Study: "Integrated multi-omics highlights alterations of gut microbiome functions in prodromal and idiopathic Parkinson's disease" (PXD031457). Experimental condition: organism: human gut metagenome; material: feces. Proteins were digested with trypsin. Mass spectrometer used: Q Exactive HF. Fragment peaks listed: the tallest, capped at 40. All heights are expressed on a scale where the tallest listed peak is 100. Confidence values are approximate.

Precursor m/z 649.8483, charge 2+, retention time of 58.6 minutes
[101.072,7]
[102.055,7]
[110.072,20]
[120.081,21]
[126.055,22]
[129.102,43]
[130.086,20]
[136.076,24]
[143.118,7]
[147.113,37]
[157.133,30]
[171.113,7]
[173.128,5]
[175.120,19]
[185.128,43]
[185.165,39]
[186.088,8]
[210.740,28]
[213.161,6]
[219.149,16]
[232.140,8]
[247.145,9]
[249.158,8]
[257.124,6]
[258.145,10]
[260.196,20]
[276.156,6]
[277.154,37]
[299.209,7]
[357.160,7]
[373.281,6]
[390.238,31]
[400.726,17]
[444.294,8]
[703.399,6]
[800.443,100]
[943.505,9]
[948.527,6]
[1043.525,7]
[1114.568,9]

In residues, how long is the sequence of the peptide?
Length: 12 residues.

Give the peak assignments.
- 175.12: y1 +R
- 232.14: y2 +G
- 444.29: y4 +IV
- 703.40: y6 +C(cam)V
- 800.44: y7 +P
- 400.73: y7++
- 1043.53: y9 +NE
- 1114.57: y10 +A
- 185.13: b2 +IA
- 157.13: a2
- 257.12: int(AAN)
- 357.16: int(PC(cam)V)
- 102.06: imm. E

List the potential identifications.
{"IAANEPC(cam)VIVGR": "near certain"}

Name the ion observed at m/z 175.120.
The identity of the m/z 175.120 peak is y1: the last residue (R), charge 1+.

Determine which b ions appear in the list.
b2.

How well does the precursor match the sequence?
Computed m/z 649.8479, giving +0.6 ppm error.